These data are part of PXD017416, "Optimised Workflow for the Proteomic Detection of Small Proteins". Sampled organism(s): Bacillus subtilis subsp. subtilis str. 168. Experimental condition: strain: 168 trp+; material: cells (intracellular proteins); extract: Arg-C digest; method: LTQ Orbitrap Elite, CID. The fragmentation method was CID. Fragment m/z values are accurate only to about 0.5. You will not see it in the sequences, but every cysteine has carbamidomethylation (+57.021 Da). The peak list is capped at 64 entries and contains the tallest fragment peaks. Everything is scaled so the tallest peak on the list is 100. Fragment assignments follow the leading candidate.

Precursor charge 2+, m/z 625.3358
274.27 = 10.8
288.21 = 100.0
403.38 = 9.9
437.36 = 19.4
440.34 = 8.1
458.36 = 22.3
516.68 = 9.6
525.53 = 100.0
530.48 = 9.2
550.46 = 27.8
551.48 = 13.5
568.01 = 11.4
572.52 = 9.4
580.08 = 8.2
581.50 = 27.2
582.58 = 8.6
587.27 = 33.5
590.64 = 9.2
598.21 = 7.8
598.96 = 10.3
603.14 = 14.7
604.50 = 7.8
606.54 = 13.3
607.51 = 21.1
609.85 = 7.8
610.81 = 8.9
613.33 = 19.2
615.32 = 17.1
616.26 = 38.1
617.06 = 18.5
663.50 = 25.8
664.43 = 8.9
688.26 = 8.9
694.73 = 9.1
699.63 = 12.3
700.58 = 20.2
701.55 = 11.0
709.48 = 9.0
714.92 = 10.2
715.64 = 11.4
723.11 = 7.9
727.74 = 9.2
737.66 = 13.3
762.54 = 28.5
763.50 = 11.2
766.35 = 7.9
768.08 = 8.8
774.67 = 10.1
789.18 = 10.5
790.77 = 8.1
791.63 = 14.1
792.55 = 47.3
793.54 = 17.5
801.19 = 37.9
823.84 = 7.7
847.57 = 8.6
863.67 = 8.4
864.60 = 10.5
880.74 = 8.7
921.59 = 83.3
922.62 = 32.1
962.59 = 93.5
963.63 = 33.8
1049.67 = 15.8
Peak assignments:
288.21,y2 +LR
403.38,y3 +N[Deamidated]
550.46,y4 +F
663.50,y5 +L
792.55,y6 +E
921.59,y7 +E
1049.67,y8 +K
525.53,y8²⁺
458.36,b4
587.27,b5 +E
700.58,b6 +L
847.57,b7 +F
962.59,b8 +N[Deamidated]
440.34,b4-H2O
616.26,prec-H2O²⁺
551.48,y4 M+1
664.43,y5 M+1
701.55,b6 M+1
793.54,y6 M+1
922.62,y7 M+1
963.63,b8 M+1
First choice: SLKEELFN[Deamidated]LR
Reliability: 99%
PTMs: deamidation on N8
Chemical formula: C56H92N14O18
Monoisotopic mass: 1248.6714 Da
Error: -11.5 ppm
Explained intensity: 58%
Protein's organism: Bacillus subtilis
Order not fixed by the main ion series: S1-L2, L9-R10